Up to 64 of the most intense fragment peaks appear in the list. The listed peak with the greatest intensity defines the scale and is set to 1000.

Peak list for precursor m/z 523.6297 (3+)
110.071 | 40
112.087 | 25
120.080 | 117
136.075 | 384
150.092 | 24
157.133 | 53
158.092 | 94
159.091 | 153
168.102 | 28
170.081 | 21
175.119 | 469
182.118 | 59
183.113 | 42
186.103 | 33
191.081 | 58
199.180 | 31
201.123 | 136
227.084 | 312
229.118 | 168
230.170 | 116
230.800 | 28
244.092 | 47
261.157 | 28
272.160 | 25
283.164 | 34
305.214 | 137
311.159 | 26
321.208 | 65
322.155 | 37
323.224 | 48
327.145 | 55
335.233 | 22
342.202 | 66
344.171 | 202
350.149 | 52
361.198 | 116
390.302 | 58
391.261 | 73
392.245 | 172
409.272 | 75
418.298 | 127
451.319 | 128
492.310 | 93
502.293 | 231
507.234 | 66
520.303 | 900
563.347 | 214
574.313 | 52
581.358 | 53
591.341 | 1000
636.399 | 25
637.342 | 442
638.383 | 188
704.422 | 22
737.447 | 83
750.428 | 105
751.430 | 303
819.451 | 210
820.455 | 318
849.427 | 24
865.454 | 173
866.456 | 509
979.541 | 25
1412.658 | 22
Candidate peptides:
- (tmtpro)-SQAIDLLYWR | 99%
Molecular formula: C67[13C]7H114N16[15N]2O19; Theoretical neutral mass: 1567.8683 Da; Precursor mass error: -0.7 ppm; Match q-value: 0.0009; Protein: Isoform RTN1-S of Reticulon-1 (Rtn1, Q64548-2)
Annotation: {"immonium R-NH3": 112.087, "immonium Y": 136.075, "y1-NH3": 158.092, "immonium W": 159.091, "y1": 175.119, "ID-CO internal": 201.123, "ID internal": 229.118, "tag ion": 305.214, "YW-CO internal": 322.155, "IDL internal": 342.202, "y2-NH3": 344.171, "YW internal": 350.149, "y2": 361.198, "b1": 392.245, "a2": 492.310, "b2-H2O": 502.293, "y3-NH3": 507.234, "b2": 520.303, "a3": 563.347, "b3-NH3": 574.313, "b3": 591.341, "y4": 637.342, "b4": 704.422, "y5": 750.428, "b5": 819.451, "y6": 865.454}

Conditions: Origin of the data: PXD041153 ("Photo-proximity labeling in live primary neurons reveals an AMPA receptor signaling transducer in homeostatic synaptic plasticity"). The sample material stems from Rattus norvegicus. Conditions of this sample: material: primary neurons. Proteolytic enzyme: trypsin. The experiment used Orbitrap Exploris 480 as its mass spectrometer. Processing: isotope clusters collapsed and converted to charge 1; other peaks left as measured.